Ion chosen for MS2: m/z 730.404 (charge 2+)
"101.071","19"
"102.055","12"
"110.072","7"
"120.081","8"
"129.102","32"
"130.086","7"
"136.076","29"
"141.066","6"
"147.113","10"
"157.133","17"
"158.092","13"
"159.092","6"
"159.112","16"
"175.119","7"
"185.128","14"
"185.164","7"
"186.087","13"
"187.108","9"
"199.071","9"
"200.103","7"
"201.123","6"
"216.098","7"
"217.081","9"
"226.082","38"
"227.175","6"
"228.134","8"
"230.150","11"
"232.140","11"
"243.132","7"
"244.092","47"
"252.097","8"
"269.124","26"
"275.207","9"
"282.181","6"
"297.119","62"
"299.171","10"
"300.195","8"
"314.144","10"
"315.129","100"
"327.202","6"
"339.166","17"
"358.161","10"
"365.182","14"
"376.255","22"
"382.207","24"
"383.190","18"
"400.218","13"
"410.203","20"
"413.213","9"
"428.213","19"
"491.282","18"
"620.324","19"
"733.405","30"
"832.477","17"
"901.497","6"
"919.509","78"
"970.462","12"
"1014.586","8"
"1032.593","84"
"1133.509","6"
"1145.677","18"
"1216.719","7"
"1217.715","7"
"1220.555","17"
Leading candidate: ENAILSVIEDTKK
How sure: very strong, 99%
Could also be: nothing close
Modifications: none | Monoisotopic mass: 1458.7930 Da | Matched intensity: 74% | Backbone bonds with an ion: 11 of 12 | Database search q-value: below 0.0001 | Neutral mass: 1458.793 Da | Order not shown by the fragments: E1-N2
Peak identities:
  147.11 y(1)+
  275.21 y(2)+
  376.26 y(3)+
  491.28 y(4)+
  620.32 y(5)+
  733.41 y(6)+
  832.48 y(7)+
  919.51 y(8)+
  1032.59 y(9)+
  1145.68 y(10)+
  1216.72 y(11)+
  244.09 b(2)+
  315.13 b(3)+
  428.21 b(4)+
  129.10 y(1)-H2O+
  130.09 y(1)-NH3+
  901.50 y(8)-H2O+
  1014.59 y(9)-H2O+
  226.08 b(2)-H2O+
  297.12 b(3)-H2O+
  410.20 b(4)-H2O+
  102.06 a(1)+
  216.10 a(2)+
  400.22 a(4)+
  157.13 internal-AI-CO
  158.09 internal-NA-CO
  159.11 internal-SV-CO
  185.13 internal-AI
  186.09 internal-NA
  187.11 internal-SV
  199.07 internal-DT-H2O
  201.12 internal-LS
  217.08 internal-DT
  227.18 internal-IL
  230.15 internal-TK
  243.13 internal-IE
  299.17 internal-NAI
  358.16 internal-IED
  1217.72 y(11)+ isotope

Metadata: Origin (species): Drosophila melanogaster. For digestion, trypsin was used. Fragmentation was carried out by HCD, with Q Exactive as the instrument.